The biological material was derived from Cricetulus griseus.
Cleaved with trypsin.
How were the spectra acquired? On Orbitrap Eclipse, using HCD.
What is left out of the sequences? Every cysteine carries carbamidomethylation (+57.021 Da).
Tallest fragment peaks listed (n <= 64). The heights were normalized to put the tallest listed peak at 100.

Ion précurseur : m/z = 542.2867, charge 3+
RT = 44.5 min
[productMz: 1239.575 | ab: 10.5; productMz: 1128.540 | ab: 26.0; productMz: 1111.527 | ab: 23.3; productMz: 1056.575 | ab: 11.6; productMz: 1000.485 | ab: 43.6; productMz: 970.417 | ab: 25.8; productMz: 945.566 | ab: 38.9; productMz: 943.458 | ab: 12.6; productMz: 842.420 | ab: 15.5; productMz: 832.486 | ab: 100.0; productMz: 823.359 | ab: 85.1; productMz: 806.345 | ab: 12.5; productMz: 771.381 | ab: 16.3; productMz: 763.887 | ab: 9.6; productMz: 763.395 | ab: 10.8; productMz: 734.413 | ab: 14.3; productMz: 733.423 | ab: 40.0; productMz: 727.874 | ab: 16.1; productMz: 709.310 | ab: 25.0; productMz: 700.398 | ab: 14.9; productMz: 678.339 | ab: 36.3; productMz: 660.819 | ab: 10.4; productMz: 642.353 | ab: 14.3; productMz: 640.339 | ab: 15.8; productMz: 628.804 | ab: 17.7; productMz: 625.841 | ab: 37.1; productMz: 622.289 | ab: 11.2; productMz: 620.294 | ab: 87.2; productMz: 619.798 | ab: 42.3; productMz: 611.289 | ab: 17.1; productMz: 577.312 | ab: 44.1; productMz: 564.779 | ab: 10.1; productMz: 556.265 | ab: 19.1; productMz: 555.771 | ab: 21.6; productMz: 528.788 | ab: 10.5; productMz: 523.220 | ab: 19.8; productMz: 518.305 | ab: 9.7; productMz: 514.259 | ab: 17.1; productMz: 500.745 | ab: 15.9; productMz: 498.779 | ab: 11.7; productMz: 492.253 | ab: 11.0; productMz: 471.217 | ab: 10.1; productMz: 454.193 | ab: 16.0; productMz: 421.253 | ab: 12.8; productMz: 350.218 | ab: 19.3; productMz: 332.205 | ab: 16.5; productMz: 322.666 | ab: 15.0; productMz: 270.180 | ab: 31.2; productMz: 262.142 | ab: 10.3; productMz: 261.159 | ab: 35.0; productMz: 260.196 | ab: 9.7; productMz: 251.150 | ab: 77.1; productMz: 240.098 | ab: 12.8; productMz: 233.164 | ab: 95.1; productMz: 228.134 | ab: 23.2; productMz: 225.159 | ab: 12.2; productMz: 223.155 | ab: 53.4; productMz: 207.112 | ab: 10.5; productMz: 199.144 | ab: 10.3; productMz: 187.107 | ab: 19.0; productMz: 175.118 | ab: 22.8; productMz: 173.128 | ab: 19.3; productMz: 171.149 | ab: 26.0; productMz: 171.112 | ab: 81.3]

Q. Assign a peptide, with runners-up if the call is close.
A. VAVVQQGTAMHQIDK
Match probability: 99%

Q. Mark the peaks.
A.
- 171.112: b2+
- 262.142: y2+
- 270.180: b3+
- 500.745: y9++
- 555.771: y10-H2O++
- 556.265: y10-NH3++
- 564.779: y10++
- 619.798: y11-H2O++
- 620.294: y11-NH3++
- 628.804: y11++
- 640.339: y5+
- 678.339: y12++
- 727.874: y13++
- 763.395: y14++
- 771.381: y6+
- 842.420: y7+
- 943.458: y8+
- 1000.485: y9+
- 1111.527: y10-NH3+
- 1128.540: y10+
- 1239.575: y11-NH3+

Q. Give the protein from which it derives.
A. Microtubule-associated protein 1A (Map1a, A0A9J7G8Z0), residues 1596 to 1610 (shared; other genes: 2).